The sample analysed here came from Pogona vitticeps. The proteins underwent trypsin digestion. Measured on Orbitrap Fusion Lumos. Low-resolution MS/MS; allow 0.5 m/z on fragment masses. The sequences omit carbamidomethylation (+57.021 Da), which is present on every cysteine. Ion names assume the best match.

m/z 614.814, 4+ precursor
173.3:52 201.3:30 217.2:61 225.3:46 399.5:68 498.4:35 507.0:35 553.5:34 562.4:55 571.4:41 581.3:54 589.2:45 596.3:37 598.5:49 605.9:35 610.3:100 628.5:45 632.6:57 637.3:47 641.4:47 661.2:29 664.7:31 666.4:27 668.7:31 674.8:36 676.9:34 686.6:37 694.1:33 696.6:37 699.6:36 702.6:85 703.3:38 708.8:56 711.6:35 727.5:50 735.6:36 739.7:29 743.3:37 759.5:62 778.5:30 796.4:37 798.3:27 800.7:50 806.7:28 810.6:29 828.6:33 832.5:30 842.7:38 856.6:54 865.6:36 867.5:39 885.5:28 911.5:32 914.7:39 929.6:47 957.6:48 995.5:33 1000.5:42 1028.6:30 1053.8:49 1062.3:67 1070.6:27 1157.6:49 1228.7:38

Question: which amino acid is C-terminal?
That is serine (S).

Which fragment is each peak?
610.3  p-18(4+)
1062.3  b19(2+) or y9
562.4  b10(2+)
641.4  b12(2+)
225.3  b2
867.5  b8
796.4  b7
596.3  b5
498.4  b9(2+)
832.5  y7

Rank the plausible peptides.
1) SHENKTVAQQASLTEQRLTVES - 99%

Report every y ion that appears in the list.
y7.

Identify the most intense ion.
Identity of m/z 610.3: p-18(4+) - the whole peptide after loss of water.

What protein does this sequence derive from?
Rap1 GTPase-GDP dissociation stimulator 1 isoform X6 (RAP1GDS1, A0A6J0UKD5), residues 587 to 608.